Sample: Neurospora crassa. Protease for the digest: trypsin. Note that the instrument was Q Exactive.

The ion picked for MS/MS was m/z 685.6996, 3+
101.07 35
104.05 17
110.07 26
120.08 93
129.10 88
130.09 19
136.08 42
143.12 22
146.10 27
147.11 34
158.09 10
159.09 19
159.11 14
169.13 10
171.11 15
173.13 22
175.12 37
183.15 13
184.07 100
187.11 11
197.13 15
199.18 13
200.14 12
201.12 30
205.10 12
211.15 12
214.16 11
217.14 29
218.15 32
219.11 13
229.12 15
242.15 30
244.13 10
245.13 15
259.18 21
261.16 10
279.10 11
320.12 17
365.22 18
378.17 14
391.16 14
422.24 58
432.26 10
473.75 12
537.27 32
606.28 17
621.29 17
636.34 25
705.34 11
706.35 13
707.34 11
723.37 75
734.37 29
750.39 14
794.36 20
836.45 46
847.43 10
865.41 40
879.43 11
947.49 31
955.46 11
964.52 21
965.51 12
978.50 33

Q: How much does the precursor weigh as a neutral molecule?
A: In daltons, 2054.077, from (m/z − 1.00728) × 3.

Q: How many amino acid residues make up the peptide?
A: 18 amino acid residues.

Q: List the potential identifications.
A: MLKDYVDLIQLSVDGFAK
Confidence: 99%

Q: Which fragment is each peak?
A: Imm-Q (101.07), Imm-M (104.05), Imm-F (120.08), y_1-H2O (129.10), y_1-NH3 (130.09), Imm-Y (136.08), y_1 (147.11), internal SV-CO (159.11), internal SV (187.11), y_2-H2O (200.14), y_2-NH3 (201.12), internal GF (205.10), internal IQ-CO (214.16), a_2 (217.14), y_2 (218.15), internal FA (219.11), internal DL (229.12), internal IQ (242.15), internal KD (244.13), b_2 (245.13), internal DY (279.10), internal DGF (320.12), y_3 (365.22), internal DYV (378.17), internal DGFA (391.16), y_4 (422.24), y_9-H2O 2+ (473.75), y_5 (537.27), y_6 (636.34), y_7-NH3 (706.35), y_7 (723.37), b_6 (750.39), y_8 (836.45), b_7 (865.41), y_9-NH3 (947.49), y_9 (964.52), b_8 (978.50)

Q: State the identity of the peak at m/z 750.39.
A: The signal at m/z 750.39 corresponds to b_6, namely the first 6 residues (MLKDYV), charge 1+.

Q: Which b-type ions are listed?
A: b2, b6, b7 and b8.

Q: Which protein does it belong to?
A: enoyl-[acyl-carrier-protein] reductase (NCU00655, V5IR42), residues 204 to 221.

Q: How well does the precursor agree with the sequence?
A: With a calculated m/z of 685.6992, the error comes to +0.6 ppm.